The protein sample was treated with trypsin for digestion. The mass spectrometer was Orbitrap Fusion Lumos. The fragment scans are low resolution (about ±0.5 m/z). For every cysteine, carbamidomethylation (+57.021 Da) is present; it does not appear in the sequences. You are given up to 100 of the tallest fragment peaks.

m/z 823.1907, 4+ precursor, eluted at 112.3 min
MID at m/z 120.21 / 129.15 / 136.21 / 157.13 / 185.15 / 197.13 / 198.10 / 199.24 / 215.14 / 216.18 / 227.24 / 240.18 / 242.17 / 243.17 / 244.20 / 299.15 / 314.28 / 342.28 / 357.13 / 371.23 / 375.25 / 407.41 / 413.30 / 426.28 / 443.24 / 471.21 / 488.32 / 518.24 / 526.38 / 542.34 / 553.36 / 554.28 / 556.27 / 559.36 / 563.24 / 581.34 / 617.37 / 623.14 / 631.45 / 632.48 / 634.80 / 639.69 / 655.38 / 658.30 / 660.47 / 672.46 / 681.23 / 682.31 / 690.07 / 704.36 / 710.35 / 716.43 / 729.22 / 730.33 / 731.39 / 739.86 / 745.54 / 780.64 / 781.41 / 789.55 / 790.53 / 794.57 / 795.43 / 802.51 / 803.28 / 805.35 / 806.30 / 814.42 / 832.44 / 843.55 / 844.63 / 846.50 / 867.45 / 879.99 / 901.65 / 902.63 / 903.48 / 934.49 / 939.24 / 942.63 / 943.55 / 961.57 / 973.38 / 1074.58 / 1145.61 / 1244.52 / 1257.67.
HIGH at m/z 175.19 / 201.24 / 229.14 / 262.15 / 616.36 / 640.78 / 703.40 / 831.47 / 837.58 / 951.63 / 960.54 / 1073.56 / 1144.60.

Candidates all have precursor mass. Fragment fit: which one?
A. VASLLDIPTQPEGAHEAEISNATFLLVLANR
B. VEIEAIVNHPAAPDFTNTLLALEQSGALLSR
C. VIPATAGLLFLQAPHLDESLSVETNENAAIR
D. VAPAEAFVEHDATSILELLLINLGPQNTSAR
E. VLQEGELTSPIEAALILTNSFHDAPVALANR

Candidate B, VEIEAIVNHPAAPDFTNTLLALEQSGALLSR. Compare the matched b and y ions: 8 for A, 24 for B, 5 for C, 3 for D and 4 for E.

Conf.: secure
Explained peaks: 960.54 -> y9, 229.14 -> b2, 831.47 -> y8, 616.36 -> y6, 703.40 -> y7, 201.24 -> a2, 1144.60 -> y11, 1073.56 -> y10, 175.19 -> y1, 951.63 -> b18-18^2, 262.15 -> y2, 375.25 -> y3, 617.37 -> y6+i, 961.57 -> y9+i, 488.32 -> y4, 814.42 -> y8-17, 1257.67 -> y12, 832.44 -> y8+i, 704.36 -> y7+i, 655.38 -> b6, 559.36 -> y5, 1145.61 -> y11+i, 542.34 -> b5 or y5-17, 1074.58 -> y10+i, 342.28 -> b3, 802.51 -> b15^2, 443.24 -> a4, 120.21 -> F immonium, 471.21 -> b4, 157.13 -> y1-18